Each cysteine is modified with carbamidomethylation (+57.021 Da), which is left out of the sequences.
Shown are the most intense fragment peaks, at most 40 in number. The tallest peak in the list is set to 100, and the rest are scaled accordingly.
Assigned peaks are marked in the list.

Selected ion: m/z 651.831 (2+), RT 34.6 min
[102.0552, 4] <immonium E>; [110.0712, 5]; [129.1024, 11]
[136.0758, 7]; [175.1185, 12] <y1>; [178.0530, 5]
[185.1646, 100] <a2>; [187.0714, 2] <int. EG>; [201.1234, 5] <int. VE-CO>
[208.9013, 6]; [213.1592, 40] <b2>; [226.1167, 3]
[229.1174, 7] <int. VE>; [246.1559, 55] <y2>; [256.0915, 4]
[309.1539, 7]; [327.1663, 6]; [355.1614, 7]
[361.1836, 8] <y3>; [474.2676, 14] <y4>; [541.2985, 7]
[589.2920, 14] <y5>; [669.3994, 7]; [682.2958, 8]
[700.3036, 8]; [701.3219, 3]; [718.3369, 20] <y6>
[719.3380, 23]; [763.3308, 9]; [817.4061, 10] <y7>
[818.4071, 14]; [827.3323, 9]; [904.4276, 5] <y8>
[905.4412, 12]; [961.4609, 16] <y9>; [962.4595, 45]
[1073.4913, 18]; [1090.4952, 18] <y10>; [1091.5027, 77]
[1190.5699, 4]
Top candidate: LVEGSVEDIDAR, probability 99%
Modifications: none
Calculated mass: 1301.6463 Da
Share of listed intensity explained: 52%
Measured neutral mass: 1301.647 Da
Order not fixed by the main ion series: L1-V2

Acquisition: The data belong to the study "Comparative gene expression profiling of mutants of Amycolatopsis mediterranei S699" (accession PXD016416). The sample was sourced from Amycolatopsis mediterranei S699. Protease used: trypsin. Instrument of acquisition: Q Exactive.